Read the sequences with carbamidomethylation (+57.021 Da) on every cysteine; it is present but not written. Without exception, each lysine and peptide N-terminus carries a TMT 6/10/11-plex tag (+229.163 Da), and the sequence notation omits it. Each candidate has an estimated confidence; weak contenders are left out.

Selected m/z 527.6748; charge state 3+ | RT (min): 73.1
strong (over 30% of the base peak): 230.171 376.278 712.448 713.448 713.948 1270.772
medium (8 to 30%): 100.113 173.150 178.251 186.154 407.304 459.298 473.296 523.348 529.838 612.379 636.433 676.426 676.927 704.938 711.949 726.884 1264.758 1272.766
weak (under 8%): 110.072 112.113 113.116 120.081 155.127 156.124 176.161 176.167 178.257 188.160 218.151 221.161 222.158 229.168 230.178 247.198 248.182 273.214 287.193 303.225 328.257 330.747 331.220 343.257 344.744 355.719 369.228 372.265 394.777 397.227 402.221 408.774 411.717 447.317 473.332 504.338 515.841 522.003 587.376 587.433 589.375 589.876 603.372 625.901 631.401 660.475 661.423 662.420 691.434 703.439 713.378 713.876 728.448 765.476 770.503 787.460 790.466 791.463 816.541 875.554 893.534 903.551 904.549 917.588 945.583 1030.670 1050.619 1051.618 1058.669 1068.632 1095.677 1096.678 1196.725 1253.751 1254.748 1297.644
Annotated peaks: {"376.28": "y1 +K", "523.35": "y2 +F", "636.43": "y3 +L", "765.48": "y4 +E", "893.53": "y5 +Q", "625.90": "y6 2+ +K", "331.22": "b1 +T", "344.74": "b2 2+ +K", "816.54": "b3 +Q", "408.77": "b3 2+", "945.58": "b4 +E", "473.30": "b4 2+", "1058.67": "b5 +L", "529.84": "b5 2+", "603.37": "b6 2+ +F", "303.23": "a1", "917.59": "a4", "1030.67": "a5", "522.00": "p-NH3 3+", "120.08": "immonium F", "230.17": "cleaved tag"}
Sequence: TKQELFK
Confidence in the match: high, 99%
Alternative assignments: none
Modified residues: only the fixed ones; Chemical formula: C65[13C]12H128N13[15N]3O18; Precursor error: +7.6 ppm; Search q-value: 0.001; Source protein: ATPase (Dhaf_2757, B8FWH0); Protein positions: 181-187; Organism: Desulfitobacterium hafniense

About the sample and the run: The sample was taken from Desulfitobacterium hafniense DCB-2. Proteolytic enzyme: trypsin. Instrument: Orbitrap Fusion Lumos (fragmentation by HCD).